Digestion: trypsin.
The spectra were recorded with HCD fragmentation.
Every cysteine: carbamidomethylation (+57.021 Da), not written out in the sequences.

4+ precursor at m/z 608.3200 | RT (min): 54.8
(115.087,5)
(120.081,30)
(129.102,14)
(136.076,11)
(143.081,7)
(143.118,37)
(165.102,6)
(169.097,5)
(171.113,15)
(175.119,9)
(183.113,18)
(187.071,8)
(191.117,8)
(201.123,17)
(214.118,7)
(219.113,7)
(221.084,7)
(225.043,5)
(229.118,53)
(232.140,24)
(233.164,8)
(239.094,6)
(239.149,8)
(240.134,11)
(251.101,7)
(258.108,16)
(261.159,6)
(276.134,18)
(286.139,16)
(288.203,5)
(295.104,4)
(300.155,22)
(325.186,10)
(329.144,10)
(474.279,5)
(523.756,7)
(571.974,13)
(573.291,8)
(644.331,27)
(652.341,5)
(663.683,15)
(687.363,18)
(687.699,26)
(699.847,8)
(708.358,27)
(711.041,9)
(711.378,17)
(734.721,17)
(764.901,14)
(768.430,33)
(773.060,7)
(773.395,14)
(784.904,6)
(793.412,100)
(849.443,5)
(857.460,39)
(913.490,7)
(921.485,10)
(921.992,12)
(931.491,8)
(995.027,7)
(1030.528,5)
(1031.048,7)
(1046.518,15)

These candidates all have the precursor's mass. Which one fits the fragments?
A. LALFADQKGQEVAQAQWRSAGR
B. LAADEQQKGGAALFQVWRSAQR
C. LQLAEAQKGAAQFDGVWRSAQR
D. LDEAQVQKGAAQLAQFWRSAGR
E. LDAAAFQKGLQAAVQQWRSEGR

E
For the b and y ions, the match counts are 4 for A, 5 for B, 3 for C, 5 for D and 20 for E.

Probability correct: 99%
Fragment ions:
- y14^2, 793.412
- b2, 229.118
- y15^2, 857.460
- int. GL-28, 143.118
- imm. F, 120.081
- y12^2, 708.358
- y11^2, 644.331
- y18^3 iso1, 687.699
- y2, 232.140
- b3, 300.155
- int. FQ, 276.134
- y18^3, 687.363
- y19^3 iso1, 711.378
- y20^3, 734.721
- a2, 201.123
- int. DAA, 258.108
- int. GL, 171.113
- y8, 1046.518
- y17^3, 663.683
- y13^2, 764.901
- y21^3 iso1, 773.395
- y15^3, 571.974
- y16^2 iso1, 921.992
- int. DAAA, 329.144
- y16^2, 921.485
- y1, 175.119
- y19^3, 711.041
- y9^2, 573.291
- int. AF-28, 191.117
- int. DA, 187.071
- y12-17^2, 699.847
- int. AAA, 214.118
- y21^3, 773.060
- y8^2, 523.756
- int. AA, 143.081
- y17^2, 995.027
- int. AF, 219.113
- y14-17^2, 784.904
- int. AA-28, 115.087